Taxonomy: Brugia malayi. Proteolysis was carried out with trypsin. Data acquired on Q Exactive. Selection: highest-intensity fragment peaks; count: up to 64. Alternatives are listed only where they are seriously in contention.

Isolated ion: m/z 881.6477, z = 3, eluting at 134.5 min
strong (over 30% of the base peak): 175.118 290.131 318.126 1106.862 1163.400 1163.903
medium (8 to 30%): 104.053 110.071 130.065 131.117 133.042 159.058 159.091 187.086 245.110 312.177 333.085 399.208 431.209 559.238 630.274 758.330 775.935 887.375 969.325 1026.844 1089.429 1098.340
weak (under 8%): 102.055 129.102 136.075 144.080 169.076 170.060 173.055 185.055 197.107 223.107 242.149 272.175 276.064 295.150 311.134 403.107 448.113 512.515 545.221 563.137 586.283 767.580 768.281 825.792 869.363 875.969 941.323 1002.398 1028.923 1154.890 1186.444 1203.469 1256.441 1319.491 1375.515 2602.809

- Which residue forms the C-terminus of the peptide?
  Arginine, written R.

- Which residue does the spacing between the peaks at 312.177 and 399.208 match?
  With a residue mass of 87.032, serine (S) matches the gap of 87.031.

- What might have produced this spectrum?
  1) MWLC(cam)DGDDDC(cam)GDNSDEQAC(cam)SHR	0.99

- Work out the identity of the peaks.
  {"y1": 175.118, "y2": 312.177, "y3": 399.208, "y4": 559.238, "y5": 630.274, "y6": 758.330, "y7": 887.375, "y8": 1002.398, "y9": 1089.429, "y9^2": 545.221, "y10": 1203.469, "y12": 1375.515, "y13^2": 768.281, "y14^2": 825.792, "y17^2": 969.325, "y18^2": 1026.844, "y19^2": 1106.862, "y20^2": 1163.400, "y20^3": 775.935, "y21^2": 1256.441, "b2": 318.126, "b3": 431.209, "y2-NH3": 295.150, "y7-H2O": 869.363, "y10-NH3": 1186.444, "y19-NH3^2": 1098.340, "y20-NH3^2": 1154.890, "a2": 290.131, "parent-NH3^3": 875.969, "int DG": 173.055, "int C(cam)D": 276.064, "int C(cam)DG": 333.085, "int DGDD": 403.107, "int C(cam)DGD": 448.113, "imm E": 102.055, "imm M": 104.053, "imm H": 110.071, "imm C(cam)": 133.042, "imm W": 159.091, "y20^2 isotope": 1163.903}